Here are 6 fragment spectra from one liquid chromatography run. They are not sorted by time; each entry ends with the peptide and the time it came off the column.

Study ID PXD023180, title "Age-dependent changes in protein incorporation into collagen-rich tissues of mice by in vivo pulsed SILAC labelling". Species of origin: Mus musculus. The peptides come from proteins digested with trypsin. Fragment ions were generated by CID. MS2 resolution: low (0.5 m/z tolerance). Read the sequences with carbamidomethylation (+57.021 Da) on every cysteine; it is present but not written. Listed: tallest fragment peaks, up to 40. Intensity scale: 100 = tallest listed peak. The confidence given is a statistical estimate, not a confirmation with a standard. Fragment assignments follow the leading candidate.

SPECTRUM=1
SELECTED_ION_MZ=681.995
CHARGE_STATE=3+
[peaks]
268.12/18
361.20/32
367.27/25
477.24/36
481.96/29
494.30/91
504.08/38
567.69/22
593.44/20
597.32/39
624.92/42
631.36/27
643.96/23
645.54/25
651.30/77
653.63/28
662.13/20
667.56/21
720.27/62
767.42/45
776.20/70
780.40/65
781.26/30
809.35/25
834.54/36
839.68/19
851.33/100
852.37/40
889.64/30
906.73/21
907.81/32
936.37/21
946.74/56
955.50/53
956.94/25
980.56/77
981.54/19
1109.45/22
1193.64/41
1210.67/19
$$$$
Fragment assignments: 268.12 y2 +DK[Label:13C(6)]; 367.27 y3 +V; 504.08 y4 +H; 651.30 y5 +F; 780.40 y6 +E; 851.33 y7 +A; 980.56 y8 +E; 1109.45 y9 +E; 1210.67 y10 +T; 776.20 y13 2+ +PEN; 906.73 y15 2+ +FD; 955.50 y16 2+ +P; 494.30 b4; 720.27 b6 +PE; 834.54 b7 +N; 1193.64 b10 +TEE; 597.32 b10 2+; 839.68 b14 2+; 946.74 b16 2+ +VD; 481.96 y8-H2O 2+; 631.36 b16 3+ or y16-H2O 3+; 781.26 y6 isotope; 852.37 y7 isotope; 981.54 y8 isotope
Candidate sequences:
1) K[Label:13C(6)]PFDPENTEEAEFHVDK[Label:13C(6)] (near certain)
tR = 37.8 min

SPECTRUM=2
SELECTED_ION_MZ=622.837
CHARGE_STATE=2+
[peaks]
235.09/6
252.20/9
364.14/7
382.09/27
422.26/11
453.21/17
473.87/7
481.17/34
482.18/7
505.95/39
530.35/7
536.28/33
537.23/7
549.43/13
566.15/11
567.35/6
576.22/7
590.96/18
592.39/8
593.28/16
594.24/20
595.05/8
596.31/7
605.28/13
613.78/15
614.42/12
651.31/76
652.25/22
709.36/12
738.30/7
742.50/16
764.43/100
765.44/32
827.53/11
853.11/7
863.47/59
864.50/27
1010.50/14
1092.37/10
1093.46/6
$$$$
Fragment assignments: 252.20 y2 +VK[Label:13C(6)]; 422.26 y4 +GI; 536.28 y5 +N; 651.31 y6 +D; 764.43 y7 +I; 863.47 y8 +V; 1010.50 y9 +M[Oxidation]; 505.95 y9 2+; 549.43 y10 2+ +S; 382.09 b3 +FSM[Oxidation]; 481.17 b4 +V; 594.24 b5 +I; 709.36 b6 +D; 1092.37 b10; 364.14 b3-H2O; 576.22 b5-H2O; 453.21 a4; 613.78 p-H2O 2+; 482.18 b4 isotope; 537.23 y5 isotope; 595.05 b5 isotope; 652.25 y6 isotope; 765.44 y7 isotope; 864.50 y8 isotope; 1093.46 b10 isotope
Candidate sequences:
1) FSM[Oxidation]VIDNGIVK[Label:13C(6)] (near certain)
tR = 43.1 min

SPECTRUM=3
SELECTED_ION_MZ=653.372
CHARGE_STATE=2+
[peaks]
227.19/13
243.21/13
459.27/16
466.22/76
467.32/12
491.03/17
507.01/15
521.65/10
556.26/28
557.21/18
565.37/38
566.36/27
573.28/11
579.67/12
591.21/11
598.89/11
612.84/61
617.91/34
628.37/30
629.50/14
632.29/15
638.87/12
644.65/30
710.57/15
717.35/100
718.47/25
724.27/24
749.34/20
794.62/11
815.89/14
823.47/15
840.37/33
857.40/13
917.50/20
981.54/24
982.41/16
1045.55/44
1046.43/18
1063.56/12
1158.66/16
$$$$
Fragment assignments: 466.22 y4; 565.37 y5 +V; 749.34 y7 +AL; 1063.56 y10 +ANE; 243.21 b2 +IE; 557.21 b5 +ANE; 628.37 b6 +A; 840.37 b8 +LV; 1045.55 b10 +K[Label:13C(6)]A; 1158.66 b11 +L; 724.27 b7-NH3; 823.47 b8-NH3; 644.65 p-H2O 2+; 467.32 y4 isotope; 629.50 b6 isotope; 1046.43 b10 isotope
Candidate sequences:
1) IEANEALVK[Label:13C(6)]ALE (near certain)
tR = 52.3 min

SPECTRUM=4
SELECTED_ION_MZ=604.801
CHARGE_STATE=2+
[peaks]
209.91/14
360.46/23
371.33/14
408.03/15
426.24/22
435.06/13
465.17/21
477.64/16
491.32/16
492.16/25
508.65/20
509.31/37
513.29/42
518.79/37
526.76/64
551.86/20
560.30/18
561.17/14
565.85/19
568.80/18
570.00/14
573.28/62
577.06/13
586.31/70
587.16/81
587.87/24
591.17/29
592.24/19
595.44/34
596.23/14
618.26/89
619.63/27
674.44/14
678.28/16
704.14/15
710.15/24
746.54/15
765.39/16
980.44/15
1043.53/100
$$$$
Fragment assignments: 618.26 y5; 765.39 y6 +F; 980.44 y8 +NT; 591.17 b5; 704.14 b6 +L; 1043.53 b9 +HTT; 426.24 b4-H2O; 573.28 b5-H2O; 595.44 p-H2O 2+
Candidate sequences:
1) DLNTFLHTTF (near certain)
tR = 67.4 min

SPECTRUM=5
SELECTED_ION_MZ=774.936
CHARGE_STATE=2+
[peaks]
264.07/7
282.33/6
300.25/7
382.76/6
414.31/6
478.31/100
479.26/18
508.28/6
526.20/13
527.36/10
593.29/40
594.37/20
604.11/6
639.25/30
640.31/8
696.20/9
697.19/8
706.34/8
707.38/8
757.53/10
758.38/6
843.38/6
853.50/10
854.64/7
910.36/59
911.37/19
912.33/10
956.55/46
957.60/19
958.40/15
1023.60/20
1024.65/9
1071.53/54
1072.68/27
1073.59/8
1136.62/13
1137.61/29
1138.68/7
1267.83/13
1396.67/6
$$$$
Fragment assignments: 478.31 y4; 593.29 y5 +D; 706.34 y6 +L; 853.50 y7 +M[Oxidation]; 910.36 y8 +G; 1023.60 y9 +L; 1136.62 y10 +L; 300.25 b3 +DLA; 526.20 b5 +IL; 639.25 b6 +L; 696.20 b7 +G; 843.38 b8 +M[Oxidation]; 956.55 b9 +L; 1071.53 b10 +D; 1267.83 b12 +PV; 1396.67 b13 +E; 264.07 y2-H2O; 508.28 b5-H2O; 479.26 y4 isotope; 594.37 y5 isotope; 640.31 b6 isotope; 911.37 y8 isotope; 957.60 b9 isotope; 1024.65 y9 isotope; 1072.68 b10 isotope
Candidate sequences:
1) DLAILLGM[Oxidation]LDPVEK[Label:13C(6)] (near certain)
tR = 73.3 min

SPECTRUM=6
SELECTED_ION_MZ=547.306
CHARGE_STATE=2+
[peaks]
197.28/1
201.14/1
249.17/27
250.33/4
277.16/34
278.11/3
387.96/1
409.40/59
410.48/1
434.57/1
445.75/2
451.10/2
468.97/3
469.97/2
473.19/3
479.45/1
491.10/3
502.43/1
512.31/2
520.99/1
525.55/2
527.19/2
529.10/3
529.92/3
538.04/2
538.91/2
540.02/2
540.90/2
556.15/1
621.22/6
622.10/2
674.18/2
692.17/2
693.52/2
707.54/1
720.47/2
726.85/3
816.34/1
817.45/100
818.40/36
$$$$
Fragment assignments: 621.22 y5; 720.47 y6 +V; 817.45 y7 +P; 409.40 y7 2+; 277.16 b2 +IY; 473.19 b4 +PV; 249.17 a2; 622.10 y5 isotope; 818.40 y7 isotope
Candidate sequences:
1) IYPVGYFTK[Label:13C(6)] (near certain)
tR = 48.1 min